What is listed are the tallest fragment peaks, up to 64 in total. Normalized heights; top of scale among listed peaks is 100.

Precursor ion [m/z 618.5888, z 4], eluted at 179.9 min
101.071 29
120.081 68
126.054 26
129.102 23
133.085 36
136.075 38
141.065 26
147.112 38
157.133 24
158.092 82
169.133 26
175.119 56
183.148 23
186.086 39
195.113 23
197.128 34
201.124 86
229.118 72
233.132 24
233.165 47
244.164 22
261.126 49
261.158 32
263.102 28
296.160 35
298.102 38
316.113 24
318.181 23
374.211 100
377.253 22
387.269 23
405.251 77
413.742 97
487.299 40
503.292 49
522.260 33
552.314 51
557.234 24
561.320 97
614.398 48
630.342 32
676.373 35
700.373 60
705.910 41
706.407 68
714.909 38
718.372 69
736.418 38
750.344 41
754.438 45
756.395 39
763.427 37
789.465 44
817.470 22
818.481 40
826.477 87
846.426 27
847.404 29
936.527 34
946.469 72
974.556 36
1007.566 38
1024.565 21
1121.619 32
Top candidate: VPPPPETPMPPPLPPTPDQVIVR (fairly confident)
Modifications: none
Chemical formula: C115H183N27O31S
Monoisotopic mass: 2470.3294 Da
Precursor error: -1.3 ppm
Intensity explained: 47%
Source protein: Splicing factor 3A subunit 1 (SF3A1, Q15459)
Location: 368-390
Measured neutral mass: 2470.326 Da
Explained peaks: 101.071 immonium Q, 158.092 y1-17, 169.133 a2, 175.119 y1, 195.113 internal PP, 197.128 b2, 296.160 internal PPT, 387.269 y3, 405.251 internal PPPL, 413.742 y7(2+), 552.314 y10-18(2+), 561.320 y10(2+), 614.398 y5, 700.373 b7-18, 705.910 y13-18(2+), 706.407 y13-17(2+), 714.909 y13(2+), 718.372 b7, 754.438 y14-18(2+), 763.427 y14(2+), 826.477 y7, 946.469 b9, 1007.566 y9-17, 1024.565 y9, 1121.619 y10

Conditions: The sample originates from Homo sapiens. Proteomes of microdissected cells from formalin-fixed paraffin-embedded human colorectal normal mucosa, adenoma and cancer were compared. The design supports comparison of disease groups across patients, with several runs per patient sample. Recorded for this sample: material: colorectal tissue, microdissected cells (FFPE); clinical group: adenoma. Enzyme used for proteolysis: trypsin. Fragmented using HCD.